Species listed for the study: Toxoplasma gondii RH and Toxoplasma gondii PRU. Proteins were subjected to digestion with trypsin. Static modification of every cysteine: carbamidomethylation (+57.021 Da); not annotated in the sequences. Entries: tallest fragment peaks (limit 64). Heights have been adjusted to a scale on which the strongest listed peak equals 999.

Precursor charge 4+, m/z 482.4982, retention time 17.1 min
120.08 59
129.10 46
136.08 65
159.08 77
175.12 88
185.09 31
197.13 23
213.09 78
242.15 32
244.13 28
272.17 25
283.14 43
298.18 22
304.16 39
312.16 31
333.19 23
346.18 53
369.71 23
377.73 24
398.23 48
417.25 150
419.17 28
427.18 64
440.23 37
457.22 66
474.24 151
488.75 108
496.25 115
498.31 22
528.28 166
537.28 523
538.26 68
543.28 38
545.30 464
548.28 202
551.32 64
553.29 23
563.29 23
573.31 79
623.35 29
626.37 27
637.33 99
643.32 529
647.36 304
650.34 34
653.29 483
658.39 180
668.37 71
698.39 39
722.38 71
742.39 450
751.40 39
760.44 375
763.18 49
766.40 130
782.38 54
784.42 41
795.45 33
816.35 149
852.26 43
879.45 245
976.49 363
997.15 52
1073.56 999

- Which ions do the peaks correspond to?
  1073.56: y9
643.32: y5
537.28: y9++
742.39: y6
976.49: y8
879.45: y7
528.28: y9-H2O++
496.25: y4
488.75: y8++
175.12: y1
213.09: int(PD)
159.08: a2
136.08: imm Y
427.18: int(PDVD)
120.08: imm F
440.23: y7++
185.09: int(PD-CO)
312.16: int(PDV)
244.13: int(DK)
333.19: y3

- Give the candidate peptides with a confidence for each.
  * DAPDVDKLPPHVFYASR, probability 0.99

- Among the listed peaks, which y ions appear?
  y1, y3, y4, y5, y6, y7, y8 and y9.

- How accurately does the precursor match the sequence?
  The deviation from the calculated m/z of 482.4982 is +0.1 ppm.

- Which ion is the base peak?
  Peak m/z 1073.56 -> y9: the last 9 residues (PPHVFYASR), charge 1+.